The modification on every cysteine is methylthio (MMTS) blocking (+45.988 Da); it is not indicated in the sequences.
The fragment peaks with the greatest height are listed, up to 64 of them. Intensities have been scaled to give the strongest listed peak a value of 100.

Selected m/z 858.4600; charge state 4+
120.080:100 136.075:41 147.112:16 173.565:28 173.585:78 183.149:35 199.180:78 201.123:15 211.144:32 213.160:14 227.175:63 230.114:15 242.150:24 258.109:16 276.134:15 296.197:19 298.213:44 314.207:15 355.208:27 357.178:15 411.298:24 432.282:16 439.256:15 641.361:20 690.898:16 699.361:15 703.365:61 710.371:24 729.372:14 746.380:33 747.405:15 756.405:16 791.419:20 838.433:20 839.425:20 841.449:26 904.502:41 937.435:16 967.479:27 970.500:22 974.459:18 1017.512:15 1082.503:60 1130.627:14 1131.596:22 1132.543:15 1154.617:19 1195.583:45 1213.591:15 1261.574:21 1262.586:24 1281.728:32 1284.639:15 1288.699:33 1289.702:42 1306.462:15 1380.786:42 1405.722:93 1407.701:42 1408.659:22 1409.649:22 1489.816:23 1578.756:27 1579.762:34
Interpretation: LLALIYLAHASDVLENAFAPLLDEQYDLATK (confidence 0.90)
Formula: C159H248N36O48; Calculated monoisotopic mass: 3429.8072 Da; Share of listed intensity explained: 58%; Backbone bonds with an ion: 14 of 30; Organism: Mus musculus; Order not fixed by the main ion series: I5-D12, L14-A17, F18-A19, P20-L21, Y26-D27, L28-T30
Marked peaks:
120.08  Imm-F
136.08  Imm-Y
147.11  y1
183.15  int. PL-CO
199.18  a2
211.14  int. PL
213.16  int. VL
227.18  b2
230.11  int. EQ-CO
258.11  int. EQ
298.21  b3
357.18  int. LEN
411.30  b4
432.28  y4
439.26  int. PLLD
641.36  b12^2+
690.90  b13^2+
703.37  y12^2+
710.37  y6
838.43  y7
839.43  y15-NH3^2+
904.50  b17^2+
967.48  y8
1017.51  y18-NH3^2+
1082.50  y9
1195.58  y10
1281.73  b12
1288.70  b24-NH3^2+
1380.79  b13
1405.72  y12

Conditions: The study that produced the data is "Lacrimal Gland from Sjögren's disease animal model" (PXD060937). Sample from Mus musculus. Lacrimal glands lysed in 8 M urea buffer, sonicated; 200 µg protein digested with trypsin/Lys-C on S-Trap; nanoLC (C18, 120 min gradient) on Orbitrap Fusion, DDA top-20 HCD, label-free quantitation. The sample: material: lacrimal gland; strain: NOR/LtJ (NOD-derived); health: Sjögren's disease model (dry eye); time: 38 weeks of age; extract: urea lysate, S-Trap tryptic digest. Digest: trypsin. Instrument used: Orbitrap Fusion ETD. Fragmentation used: HCD.